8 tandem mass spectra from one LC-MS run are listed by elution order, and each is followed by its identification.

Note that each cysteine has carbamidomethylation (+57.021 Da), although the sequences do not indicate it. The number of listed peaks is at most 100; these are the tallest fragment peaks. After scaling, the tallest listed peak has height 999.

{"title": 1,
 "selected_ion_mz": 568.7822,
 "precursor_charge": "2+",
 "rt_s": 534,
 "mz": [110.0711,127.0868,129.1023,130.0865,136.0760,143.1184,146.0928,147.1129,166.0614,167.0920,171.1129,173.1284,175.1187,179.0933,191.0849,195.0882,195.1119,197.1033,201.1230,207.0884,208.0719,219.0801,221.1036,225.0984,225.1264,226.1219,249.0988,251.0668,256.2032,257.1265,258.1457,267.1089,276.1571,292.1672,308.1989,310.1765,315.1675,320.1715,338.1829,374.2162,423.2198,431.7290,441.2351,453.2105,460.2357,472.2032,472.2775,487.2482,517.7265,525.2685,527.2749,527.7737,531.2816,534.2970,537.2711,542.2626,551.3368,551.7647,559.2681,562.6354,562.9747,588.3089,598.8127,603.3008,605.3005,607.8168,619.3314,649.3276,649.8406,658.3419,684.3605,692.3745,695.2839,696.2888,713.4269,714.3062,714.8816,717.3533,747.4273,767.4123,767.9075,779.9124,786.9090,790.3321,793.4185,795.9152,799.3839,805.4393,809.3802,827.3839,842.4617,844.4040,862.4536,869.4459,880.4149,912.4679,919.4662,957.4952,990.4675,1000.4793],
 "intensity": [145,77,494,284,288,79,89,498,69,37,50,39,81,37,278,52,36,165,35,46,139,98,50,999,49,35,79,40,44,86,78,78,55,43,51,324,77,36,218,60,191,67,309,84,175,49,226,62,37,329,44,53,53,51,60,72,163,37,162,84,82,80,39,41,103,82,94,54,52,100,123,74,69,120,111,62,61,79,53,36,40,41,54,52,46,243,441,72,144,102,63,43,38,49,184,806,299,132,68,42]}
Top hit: SHLDSSSLYK
How sure: 0.99
Matched intensity: 47%
Residues whose order the peaks leave open: none
Identified fragments: 110.0711 imm. H, 129.1023 y_1-H2O, 130.0865 y_1-NH3, 136.0760 imm. Y, 147.1129 y_1, 173.1284 int(SL-CO), 197.1033 a_2, 201.1230 int(SL), 207.0884 b_2-H2O, 225.0984 b_2, 292.1672 y_2-H2O, 310.1765 y_2, 320.1715 b_3-H2O, 338.1829 b_3, 453.2105 b_4, 525.2685 y_9²⁺, 684.3605 y_6, 696.2888 b_7-H2O, 714.3062 b_7, 799.3839 y_7, 809.3802 b_8-H2O, 827.3839 b_8, 912.4679 y_8

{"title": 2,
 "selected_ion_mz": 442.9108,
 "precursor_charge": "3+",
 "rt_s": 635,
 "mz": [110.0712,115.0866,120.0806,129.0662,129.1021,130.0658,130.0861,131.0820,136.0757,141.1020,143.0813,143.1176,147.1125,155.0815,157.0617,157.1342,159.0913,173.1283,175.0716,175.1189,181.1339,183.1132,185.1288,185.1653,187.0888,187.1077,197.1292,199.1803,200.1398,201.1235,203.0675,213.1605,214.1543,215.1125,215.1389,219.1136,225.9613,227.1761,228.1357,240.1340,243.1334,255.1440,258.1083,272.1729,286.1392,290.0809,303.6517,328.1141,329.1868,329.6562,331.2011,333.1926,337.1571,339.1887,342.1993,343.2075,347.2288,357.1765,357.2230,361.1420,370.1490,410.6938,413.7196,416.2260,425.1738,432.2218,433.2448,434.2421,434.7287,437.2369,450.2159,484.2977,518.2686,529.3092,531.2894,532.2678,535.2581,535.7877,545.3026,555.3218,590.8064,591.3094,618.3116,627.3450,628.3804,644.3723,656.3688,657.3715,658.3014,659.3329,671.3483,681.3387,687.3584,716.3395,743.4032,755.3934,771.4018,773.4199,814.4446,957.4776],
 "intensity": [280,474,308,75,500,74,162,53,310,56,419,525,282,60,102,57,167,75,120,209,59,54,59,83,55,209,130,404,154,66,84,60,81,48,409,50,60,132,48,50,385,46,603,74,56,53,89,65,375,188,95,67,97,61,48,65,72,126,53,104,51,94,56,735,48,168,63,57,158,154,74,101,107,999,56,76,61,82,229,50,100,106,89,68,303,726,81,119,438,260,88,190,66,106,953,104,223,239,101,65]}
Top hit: KQLWDTAHTVK
How sure: 0.90
Matched intensity: 17%
Residues whose order the peaks leave open: K1-Q2, A7-H8, T9-V10
Identified fragments: 110.0712 imm. H, 120.0806 b_2-H2O²⁺, 129.1021 y_1-H2O, 130.0861 y_1-NH3, 147.1125 y_1, 159.0913 imm. W, 240.1340 b_2-NH3, 347.2288 y_3, 437.2369 precursor-NH3³⁺, 532.2678 b_9-H2O²⁺, 535.7877 y_9²⁺, 555.3218 y_5, 590.8064 b_10²⁺, 591.3094 y_10-NH3²⁺, 656.3688 y_6, 671.3483 b_5, 771.4018 y_7, 957.4776 y_8
Looks chimeric with: AADVISGPR [z=2] - 143.0813 b_2, 175.1189 y_1, 258.1083 b_3, 272.1729 y_2, 357.1765 b_4, 416.2260 y_4, 529.3092 y_5, 628.3804 y_6, 743.4032 y_7, 814.4446 y_8

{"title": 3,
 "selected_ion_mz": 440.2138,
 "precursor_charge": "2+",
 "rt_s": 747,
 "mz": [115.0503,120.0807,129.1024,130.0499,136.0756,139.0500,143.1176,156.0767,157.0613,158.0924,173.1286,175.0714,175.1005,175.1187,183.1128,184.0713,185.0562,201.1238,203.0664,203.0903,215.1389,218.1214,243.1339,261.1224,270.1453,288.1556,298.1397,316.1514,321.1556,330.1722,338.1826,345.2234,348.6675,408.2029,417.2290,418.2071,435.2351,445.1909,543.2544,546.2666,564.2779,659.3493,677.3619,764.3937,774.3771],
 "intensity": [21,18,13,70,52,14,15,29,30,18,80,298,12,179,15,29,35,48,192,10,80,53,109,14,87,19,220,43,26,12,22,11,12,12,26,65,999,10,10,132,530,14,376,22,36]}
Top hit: DSLEPYR
How sure: 0.99
Matched intensity: 87%
Residues whose order the peaks leave open: none
Identified fragments: 136.0756 imm. Y, 158.0924 y_1-NH3, 173.1286 int(SL-CO), 175.0714 a_2, 175.1187 y_1, 183.1128 int(SL-H2O), 185.0562 b_2-H2O, 201.1238 int(SL), 203.0664 b_2, 215.1389 int(LE-CO), 243.1339 int(LE), 261.1224 int(PY), 288.1556 a_3, 298.1397 b_3-H2O, 316.1514 b_3, 321.1556 y_2-NH3, 338.1826 y_2, 418.2071 y_3-NH3, 435.2351 y_3, 445.1909 b_4, 546.2666 y_4-H2O, 564.2779 y_4, 659.3493 y_5-H2O, 677.3619 y_5, 764.3937 y_6

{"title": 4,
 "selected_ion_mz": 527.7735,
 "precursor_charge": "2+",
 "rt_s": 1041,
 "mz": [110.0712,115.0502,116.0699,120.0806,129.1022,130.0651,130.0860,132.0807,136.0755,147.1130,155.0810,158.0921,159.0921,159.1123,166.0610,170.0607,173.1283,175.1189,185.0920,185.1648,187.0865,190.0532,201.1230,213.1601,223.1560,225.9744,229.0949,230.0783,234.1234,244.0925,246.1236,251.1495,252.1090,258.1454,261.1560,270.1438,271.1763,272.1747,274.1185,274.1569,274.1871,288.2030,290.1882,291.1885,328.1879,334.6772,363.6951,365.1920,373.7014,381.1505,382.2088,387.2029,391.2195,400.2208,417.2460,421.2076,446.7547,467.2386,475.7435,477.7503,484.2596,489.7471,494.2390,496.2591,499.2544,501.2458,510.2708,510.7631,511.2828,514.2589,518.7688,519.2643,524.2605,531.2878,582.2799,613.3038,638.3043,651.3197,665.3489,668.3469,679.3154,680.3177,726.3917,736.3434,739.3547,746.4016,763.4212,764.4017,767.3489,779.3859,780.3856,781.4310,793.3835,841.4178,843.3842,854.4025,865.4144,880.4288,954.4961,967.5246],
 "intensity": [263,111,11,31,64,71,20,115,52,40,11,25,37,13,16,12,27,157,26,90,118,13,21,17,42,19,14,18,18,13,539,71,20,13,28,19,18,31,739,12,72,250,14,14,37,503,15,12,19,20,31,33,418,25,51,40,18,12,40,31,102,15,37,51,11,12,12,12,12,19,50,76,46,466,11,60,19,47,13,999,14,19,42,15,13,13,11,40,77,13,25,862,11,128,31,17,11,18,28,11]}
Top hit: SWLHNELR
How sure: 0.99
Matched intensity: 76%
Residues whose order the peaks leave open: none
Identified fragments: 110.0712 imm. H, 158.0921 y_1-NH3, 159.0921 imm. W, 175.1189 y_1, 223.1560 int(LH-CO), 244.0925 int(NE), 246.1236 a_2, 251.1495 int(LH), 252.1090 int(HN), 271.1763 y_2-NH3, 274.1185 b_2, 288.2030 y_2, 334.6772 y_5²⁺, 365.1920 int(LHN), 381.1505 int(HNE), 387.2029 b_3, 391.2195 y_6²⁺, 400.2208 y_3-NH3, 417.2460 y_3, 475.7435 y_7-NH3²⁺, 484.2596 y_7²⁺, 494.2390 int(LHNE), 514.2589 y_4-NH3, 518.7688 precursor-H2O²⁺, 519.2643 precursor-NH3²⁺, 524.2605 b_4, 531.2878 y_4, 638.3043 b_5, 651.3197 y_5-NH3, 668.3469 y_5, 739.3547 a_6, 763.4212 y_6-H2O, 764.4017 y_6-NH3, 767.3489 b_6, 781.4310 y_6, 880.4288 b_7
Looks chimeric with: VLDLSHDVR [z=2] - 213.1601 b_2, 274.1871 y_2, 328.1879 b_3, 613.3038 y_5, 726.3917 y_6, 780.3856 b_7, 841.4178 y_7, 954.4961 y_8

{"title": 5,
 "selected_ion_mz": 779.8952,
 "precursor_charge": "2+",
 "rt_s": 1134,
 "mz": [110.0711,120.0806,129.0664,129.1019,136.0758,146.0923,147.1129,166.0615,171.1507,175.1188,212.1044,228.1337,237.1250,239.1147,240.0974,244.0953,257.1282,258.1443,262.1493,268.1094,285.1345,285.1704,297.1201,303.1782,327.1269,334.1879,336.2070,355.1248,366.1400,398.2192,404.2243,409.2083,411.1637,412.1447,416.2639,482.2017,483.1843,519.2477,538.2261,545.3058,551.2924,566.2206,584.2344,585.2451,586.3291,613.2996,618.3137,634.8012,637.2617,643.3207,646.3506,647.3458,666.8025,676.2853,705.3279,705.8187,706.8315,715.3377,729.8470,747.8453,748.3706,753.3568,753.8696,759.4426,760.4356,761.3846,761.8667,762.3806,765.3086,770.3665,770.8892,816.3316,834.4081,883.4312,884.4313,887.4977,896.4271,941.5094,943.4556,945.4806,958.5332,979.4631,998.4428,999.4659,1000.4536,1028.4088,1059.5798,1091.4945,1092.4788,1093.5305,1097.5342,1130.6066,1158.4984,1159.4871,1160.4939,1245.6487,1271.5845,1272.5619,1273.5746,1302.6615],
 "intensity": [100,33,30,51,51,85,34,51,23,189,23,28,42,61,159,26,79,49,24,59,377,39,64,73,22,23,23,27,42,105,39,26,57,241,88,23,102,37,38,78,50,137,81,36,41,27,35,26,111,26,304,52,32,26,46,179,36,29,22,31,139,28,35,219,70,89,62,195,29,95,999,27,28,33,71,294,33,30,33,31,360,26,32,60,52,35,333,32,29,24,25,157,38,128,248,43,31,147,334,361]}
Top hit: QQGDATAQITEIQR
How sure: 0.99
Matched intensity: 49%
Residues whose order the peaks leave open: none
Identified fragments: 175.1188 y_1, 239.1147 b_2-H2O, 240.0974 b_2-NH3, 244.0953 int(GDA), 257.1282 b_2, 297.1201 b_3-NH3, 303.1782 y_2, 411.1637 b_4-H2O, 412.1447 b_4-NH3, 416.2639 y_3, 482.2017 b_5-H2O, 483.1843 b_5-NH3, 545.3058 y_4, 584.2344 b_6-NH3, 643.3207 y_12-NH3²⁺, 646.3506 y_5, 759.4426 y_6, 770.8892 precursor-H2O²⁺, 887.4977 y_7, 896.4271 b_9-NH3, 941.5094 y_8-NH3, 958.5332 y_8, 1059.5798 y_9, 1130.6066 y_10, 1245.6487 y_11, 1302.6615 y_12

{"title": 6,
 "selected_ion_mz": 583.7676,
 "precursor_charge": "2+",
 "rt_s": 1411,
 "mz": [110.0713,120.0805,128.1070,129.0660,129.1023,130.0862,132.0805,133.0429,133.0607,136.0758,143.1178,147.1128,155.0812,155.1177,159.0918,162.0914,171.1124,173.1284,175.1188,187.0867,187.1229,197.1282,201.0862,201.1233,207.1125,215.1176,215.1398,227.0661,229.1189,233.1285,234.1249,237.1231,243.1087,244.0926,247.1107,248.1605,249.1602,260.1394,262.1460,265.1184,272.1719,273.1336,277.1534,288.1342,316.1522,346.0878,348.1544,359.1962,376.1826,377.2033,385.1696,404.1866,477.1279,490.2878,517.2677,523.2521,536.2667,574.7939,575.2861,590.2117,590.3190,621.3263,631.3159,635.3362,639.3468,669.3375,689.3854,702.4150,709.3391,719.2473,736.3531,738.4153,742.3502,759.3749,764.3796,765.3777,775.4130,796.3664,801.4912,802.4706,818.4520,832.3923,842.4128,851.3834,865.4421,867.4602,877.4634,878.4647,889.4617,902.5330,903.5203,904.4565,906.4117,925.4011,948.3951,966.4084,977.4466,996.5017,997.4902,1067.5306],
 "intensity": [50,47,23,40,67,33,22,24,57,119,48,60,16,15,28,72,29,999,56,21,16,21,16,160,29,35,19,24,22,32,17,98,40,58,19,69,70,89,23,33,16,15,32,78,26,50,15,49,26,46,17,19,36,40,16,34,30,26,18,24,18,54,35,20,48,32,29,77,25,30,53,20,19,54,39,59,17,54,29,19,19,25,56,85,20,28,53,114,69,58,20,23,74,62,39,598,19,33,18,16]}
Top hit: SIDDDMLETK
How sure: 0.99
Matched intensity: 45%
Residues whose order the peaks leave open: S1-I2
Identified fragments: 129.1023 y_1-H2O, 130.0862 y_1-NH3, 147.1128 y_1, 173.1284 a_2, 201.1233 b_2, 229.1189 int(ID), 248.1605 y_2, 316.1522 b_3, 346.0878 int(DDD), 359.1962 y_3-H2O, 377.2033 y_3, 477.1279 int(DDDM), 490.2878 y_4, 621.3263 y_5, 736.3531 y_6, 851.3834 y_7, 948.3951 y_8-H2O, 966.4084 y_8
Looks chimeric with: VAEEVYLSTR [z=2] - 171.1124 b_2, 175.1188 y_1, 639.3468 y_5, 738.4153 y_6, 867.4602 y_7, 996.5017 y_8, 1067.5306 y_9

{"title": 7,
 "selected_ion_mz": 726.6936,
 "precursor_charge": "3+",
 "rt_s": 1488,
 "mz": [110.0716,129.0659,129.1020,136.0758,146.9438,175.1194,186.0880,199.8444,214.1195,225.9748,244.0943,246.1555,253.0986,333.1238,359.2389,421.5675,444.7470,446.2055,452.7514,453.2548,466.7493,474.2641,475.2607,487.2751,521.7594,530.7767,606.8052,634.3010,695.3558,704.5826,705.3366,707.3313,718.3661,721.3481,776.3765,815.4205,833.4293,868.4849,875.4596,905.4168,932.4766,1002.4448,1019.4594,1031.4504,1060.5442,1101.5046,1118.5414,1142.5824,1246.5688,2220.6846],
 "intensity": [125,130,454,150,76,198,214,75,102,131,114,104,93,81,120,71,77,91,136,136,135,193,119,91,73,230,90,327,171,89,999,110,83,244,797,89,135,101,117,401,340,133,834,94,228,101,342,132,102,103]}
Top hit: GQM(ox)LKTTGVQVNEAACDLAR
How sure: 0.99
Matched intensity: 69%
Residues whose order the peaks leave open: G1-Q2, K5-G8
Identified fragments: 175.1194 y_1, 186.0880 b_2, 214.1195 int(VN), 244.0943 int(NE), 246.1555 y_2, 333.1238 b_3, 359.2389 y_3, 446.2055 b_4, 466.7493 b_9²⁺, 474.2641 y_4, 530.7767 b_10²⁺, 634.3010 y_5, 705.3366 y_6, 776.3765 y_7, 815.4205 b_8-H2O, 833.4293 b_8, 868.4849 b_9-CH4SO, 905.4168 y_8, 932.4766 b_9, 1002.4448 y_9-NH3, 1019.4594 y_9, 1060.5442 b_10, 1101.5046 y_10-NH3, 1118.5414 y_10, 1142.5824 b_11-NH3, 1246.5688 y_11

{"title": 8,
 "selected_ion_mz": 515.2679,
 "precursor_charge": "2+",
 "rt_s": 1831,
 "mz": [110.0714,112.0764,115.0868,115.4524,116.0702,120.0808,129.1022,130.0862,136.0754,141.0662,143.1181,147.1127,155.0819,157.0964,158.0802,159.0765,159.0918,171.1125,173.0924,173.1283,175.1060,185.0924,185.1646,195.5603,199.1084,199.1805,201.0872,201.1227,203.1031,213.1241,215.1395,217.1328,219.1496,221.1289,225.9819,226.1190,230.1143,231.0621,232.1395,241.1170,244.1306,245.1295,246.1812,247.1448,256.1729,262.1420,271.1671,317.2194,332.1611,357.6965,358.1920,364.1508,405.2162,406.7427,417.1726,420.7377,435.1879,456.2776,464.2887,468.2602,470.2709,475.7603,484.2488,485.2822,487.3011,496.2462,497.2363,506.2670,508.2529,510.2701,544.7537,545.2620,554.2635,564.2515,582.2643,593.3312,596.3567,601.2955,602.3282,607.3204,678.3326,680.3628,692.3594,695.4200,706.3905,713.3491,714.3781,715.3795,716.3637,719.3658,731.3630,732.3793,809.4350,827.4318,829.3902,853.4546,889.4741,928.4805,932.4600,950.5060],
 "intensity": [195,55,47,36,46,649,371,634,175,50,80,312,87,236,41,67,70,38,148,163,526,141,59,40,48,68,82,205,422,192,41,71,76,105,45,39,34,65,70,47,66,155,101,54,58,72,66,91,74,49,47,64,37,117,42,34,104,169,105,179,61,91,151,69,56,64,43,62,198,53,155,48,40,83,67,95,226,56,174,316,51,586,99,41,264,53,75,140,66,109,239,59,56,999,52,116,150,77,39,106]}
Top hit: TTFSEFAVK
How sure: 0.99
Matched intensity: 42%
Residues whose order the peaks leave open: none
Identified fragments: 120.0808 imm. F, 129.1022 y_1-H2O, 130.0862 y_1-NH3, 147.1127 y_1, 175.1060 a_2, 185.0924 b_2-H2O, 203.1031 b_2, 246.1812 y_2, 317.2194 y_3, 332.1611 b_3-H2O, 364.1508 int(FSE), 405.2162 y_7-H2O²⁺, 435.1879 int(SEFA), 464.2887 y_4, 506.2670 precursor-H2O²⁺, 593.3312 y_5, 680.3628 y_6, 827.4318 y_7, 928.4805 y_8
Looks chimeric with: RVPDKPFVVFEGR [z=3] - 232.1395 y_2, 468.2602 b_4, 508.2529 y_4, 596.3567 b_5, 607.3204 y_5, 706.3905 y_6, 853.4546 y_7, 950.5060 y_8

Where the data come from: The sample was prepared from Scophthalmus maximus. Sample conditions: material: liver lipid droplets; time: 48 hours post-injection; treatment: PBS injection (control). Enzyme: trypsin. Mass spectrometer: Q Exactive HF. Fragmentation method: HCD.